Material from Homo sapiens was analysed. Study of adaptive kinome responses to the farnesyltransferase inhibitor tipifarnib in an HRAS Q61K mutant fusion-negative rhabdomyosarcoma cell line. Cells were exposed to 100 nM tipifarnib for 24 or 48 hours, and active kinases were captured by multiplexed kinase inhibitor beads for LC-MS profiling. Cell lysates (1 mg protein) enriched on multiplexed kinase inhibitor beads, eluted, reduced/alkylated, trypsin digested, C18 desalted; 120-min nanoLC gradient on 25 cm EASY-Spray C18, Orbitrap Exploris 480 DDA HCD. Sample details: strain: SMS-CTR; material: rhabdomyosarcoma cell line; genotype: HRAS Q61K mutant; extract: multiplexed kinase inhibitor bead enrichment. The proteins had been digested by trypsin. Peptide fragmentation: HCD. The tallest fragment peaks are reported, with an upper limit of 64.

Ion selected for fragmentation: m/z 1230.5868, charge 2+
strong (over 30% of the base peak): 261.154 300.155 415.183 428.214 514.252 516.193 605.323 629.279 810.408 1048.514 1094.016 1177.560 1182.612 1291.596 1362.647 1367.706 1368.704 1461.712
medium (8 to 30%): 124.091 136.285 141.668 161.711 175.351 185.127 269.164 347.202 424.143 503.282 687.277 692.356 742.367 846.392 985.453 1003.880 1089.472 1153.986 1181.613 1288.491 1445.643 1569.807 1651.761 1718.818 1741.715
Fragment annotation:
  185.13 b2
  300.16 b3
  415.18 b4
  428.21 internal-EQVA
  514.25 b5
  629.28 b6
  742.37 b7
  810.41 y9
  1048.51 y11
  1094.02 b21(2+)
  1177.56 y12
  1291.60 y13
  1362.65 y14
  1461.71 y15
  1718.82 y17
Peptide: LADDVDLEQVANETHGHVGADLAA, 99%
Molecular formula: C103H162N30O40 | Intensity explained: 48% | Cleavages seen: 13 of 23 | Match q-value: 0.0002 | Organism: Homo sapiens | Observed mass: 2459.159 Da | Specificity: one end was not made by the enzyme